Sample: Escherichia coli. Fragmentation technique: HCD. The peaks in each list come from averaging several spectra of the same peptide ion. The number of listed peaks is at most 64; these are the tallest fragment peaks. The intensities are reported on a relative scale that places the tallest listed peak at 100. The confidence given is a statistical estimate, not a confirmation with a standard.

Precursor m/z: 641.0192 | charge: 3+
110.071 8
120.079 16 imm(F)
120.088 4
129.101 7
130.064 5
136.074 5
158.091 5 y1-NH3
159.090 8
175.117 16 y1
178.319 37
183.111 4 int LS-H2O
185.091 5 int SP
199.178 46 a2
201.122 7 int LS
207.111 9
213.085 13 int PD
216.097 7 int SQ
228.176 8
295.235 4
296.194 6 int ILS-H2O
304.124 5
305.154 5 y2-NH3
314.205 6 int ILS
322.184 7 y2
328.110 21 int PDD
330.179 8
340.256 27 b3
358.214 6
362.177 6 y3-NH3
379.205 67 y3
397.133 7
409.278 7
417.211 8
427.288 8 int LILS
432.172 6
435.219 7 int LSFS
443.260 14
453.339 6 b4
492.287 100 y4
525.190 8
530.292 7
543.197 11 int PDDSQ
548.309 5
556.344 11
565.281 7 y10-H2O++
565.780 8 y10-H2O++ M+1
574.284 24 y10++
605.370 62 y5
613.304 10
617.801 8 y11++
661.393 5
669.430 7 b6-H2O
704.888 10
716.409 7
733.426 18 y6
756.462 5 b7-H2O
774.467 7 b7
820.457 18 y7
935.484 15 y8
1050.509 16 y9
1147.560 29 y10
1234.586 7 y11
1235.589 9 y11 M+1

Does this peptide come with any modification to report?
Nope.

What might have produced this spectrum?
ILILSFSPDDSQIIGFR
Reliability: 0.99

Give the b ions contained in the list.
b3, b4 and b7.